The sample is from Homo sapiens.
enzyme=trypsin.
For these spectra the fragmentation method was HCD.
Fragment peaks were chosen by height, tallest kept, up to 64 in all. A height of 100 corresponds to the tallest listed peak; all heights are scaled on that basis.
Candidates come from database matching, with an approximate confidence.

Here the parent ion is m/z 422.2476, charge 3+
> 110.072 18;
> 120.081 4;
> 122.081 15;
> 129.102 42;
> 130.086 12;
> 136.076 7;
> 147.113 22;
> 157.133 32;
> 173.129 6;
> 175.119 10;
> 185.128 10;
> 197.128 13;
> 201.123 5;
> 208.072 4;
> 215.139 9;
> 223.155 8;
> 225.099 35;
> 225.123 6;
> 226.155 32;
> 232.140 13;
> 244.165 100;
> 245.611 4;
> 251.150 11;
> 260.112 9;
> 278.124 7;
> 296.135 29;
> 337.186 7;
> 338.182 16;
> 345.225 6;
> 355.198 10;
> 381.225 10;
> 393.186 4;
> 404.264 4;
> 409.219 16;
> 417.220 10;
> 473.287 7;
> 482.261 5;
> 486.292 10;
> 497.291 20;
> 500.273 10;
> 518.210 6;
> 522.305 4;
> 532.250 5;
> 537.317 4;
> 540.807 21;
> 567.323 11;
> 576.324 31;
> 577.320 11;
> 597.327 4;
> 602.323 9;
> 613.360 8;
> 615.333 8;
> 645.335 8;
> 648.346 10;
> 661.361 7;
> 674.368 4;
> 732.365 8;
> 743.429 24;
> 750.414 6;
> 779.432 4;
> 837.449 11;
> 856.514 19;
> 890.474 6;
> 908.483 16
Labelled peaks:
y1	147.113
y2	244.165
y4	486.292
y5	615.333
y6	743.429
y7	856.514
y8²⁺	497.291
y9²⁺	540.807
y10²⁺	576.324
b2	185.128
b4	409.219
b5	522.305
y1-H2O	129.102
y1-NH3	130.086
y2-H2O	226.155
y3-H2O	355.198
y5-H2O	597.327
y10-H2O²⁺	567.323
a2	157.133
a4	381.225
internal HI-CO	223.155
internal SH	225.099
internal HI	251.150
internal ASH-H2O	278.124
internal ASH	296.135
internal SHI	338.182
internal KELE	500.273
H immonium	110.072
Likeliest peptide: LASHIKELEPK
Probability correct: 99%
Calculated mass: 1263.7187 Da
Mass error: +1.8 ppm
Observed mass: 1263.721 Da
Order not fixed by the main ion series: L8-E9